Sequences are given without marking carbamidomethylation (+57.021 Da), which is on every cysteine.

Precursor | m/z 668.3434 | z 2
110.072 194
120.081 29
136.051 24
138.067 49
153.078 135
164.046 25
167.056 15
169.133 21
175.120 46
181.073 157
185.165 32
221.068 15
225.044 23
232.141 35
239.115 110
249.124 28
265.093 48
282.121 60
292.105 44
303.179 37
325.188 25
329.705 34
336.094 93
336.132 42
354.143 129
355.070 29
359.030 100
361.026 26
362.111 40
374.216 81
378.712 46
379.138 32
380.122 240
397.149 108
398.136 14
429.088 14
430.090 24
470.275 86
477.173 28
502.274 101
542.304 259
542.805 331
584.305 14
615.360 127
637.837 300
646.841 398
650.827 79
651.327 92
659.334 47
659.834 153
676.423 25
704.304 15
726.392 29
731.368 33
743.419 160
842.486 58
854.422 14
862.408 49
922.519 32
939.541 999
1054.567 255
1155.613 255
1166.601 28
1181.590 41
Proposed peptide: (+43.01)-HTDPVQLQAAGR
Reliability: 99%
Other candidates: none
Mods: carbamylation on the N-terminus; Monoisotopic mass: 1334.6691 Da; Precursor mass error: +2.3 ppm; Share of listed intensity explained: 52%; Backbone bonds with an ion: 11 of 11; Protein's organism: Homo sapiens; Measured neutral mass: 1334.672 Da
Matched peaks: 110.072: immonium H; 153.078: a(1); 175.120: y(1); 181.073: b(1); 232.141: y(2); 282.121: b(2); 303.179: y(3); 325.188: int. PVQ; 374.216: y(4); 379.138: b(3)-H2O; 397.149: b(3); 470.275: y(9)++; 502.274: y(5); 615.360: y(6); 659.334: prec-H2O++; 659.834: prec-NH3++; 704.304: b(6)-NH3; 726.392: y(7)-NH3; 743.419: y(7); 842.486: y(8); 922.519: y(9)-NH3; 939.541: y(9); 1054.567: y(10); 1155.613: y(11)

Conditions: Organism of origin: Homo sapiens. The proteins had been digested by trypsin. Frag. method: HCD.